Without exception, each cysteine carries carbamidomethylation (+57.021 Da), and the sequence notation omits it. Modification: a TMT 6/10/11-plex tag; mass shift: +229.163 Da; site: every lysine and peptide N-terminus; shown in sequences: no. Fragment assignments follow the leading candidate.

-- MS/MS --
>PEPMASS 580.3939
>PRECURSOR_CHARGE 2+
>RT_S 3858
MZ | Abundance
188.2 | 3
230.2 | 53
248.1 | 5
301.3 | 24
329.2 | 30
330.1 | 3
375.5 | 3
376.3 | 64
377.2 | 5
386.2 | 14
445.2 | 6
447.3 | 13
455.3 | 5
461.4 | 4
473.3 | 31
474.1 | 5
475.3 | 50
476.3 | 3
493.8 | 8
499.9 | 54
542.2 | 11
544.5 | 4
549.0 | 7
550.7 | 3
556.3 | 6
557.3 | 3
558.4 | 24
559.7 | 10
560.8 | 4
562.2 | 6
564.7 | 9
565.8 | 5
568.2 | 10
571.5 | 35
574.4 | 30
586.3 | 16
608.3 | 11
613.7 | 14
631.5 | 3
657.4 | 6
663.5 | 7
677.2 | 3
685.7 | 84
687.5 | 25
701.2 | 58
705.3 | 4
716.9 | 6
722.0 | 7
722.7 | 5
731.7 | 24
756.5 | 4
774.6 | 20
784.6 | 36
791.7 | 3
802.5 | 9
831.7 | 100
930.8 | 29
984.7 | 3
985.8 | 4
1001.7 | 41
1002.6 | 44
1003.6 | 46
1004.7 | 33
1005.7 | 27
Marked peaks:
* 376.3 = y1+ +K
* 475.3 = y2+ +V
* 574.4 = y3+ +V
* 687.5 = y4+ +L
* 774.6 = y5+ +S
* 831.7 = y6+ +G
* 329.2 = b1+ +V
* 386.2 = b2+ +G
* 473.3 = b3+ +S
* 586.3 = b4+ +L
* 784.6 = b6+ +VV
* 556.3 = y3-H2O+
* 455.3 = b3-H2O+
* 301.3 = a1+
* 445.2 = a3+
* 558.4 = a4+
* 657.4 = a5+
* 571.5 = parent-H2O++
* 377.2 = y1+ 13C
* 474.1 = b3+ 13C
* 476.3 = y2+ 13C
Peptide candidates:
- VGSLVVK	0.99
Monoisotopic mass: 1158.7742 Da | Error: -0.8 ppm | Explained intensity: 44% | Backbone bonds with an ion: 6 of 6 | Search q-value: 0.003 | Specificity: one end was not made by the enzyme

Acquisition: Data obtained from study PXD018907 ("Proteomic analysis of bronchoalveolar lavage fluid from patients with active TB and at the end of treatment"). The material is from Homo sapiens. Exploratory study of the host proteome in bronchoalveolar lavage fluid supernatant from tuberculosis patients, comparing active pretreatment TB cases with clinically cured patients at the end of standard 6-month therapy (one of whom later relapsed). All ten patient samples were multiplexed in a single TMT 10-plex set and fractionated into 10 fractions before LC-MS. Conditions of this sample: material: bronchoalveolar lavage fluid supernatant; mixed groups: active TB pretreatment and end of treatment in one TMT set; extract: albumin and IgG depleted, C18 StageTip fractionated peptides; fraction: fraction 8. Digestion: trypsin. Fragmentation by CID; spectra measured on Orbitrap Fusion Lumos. Fragments were measured at unit resolution, so match them within 0.5 m/z.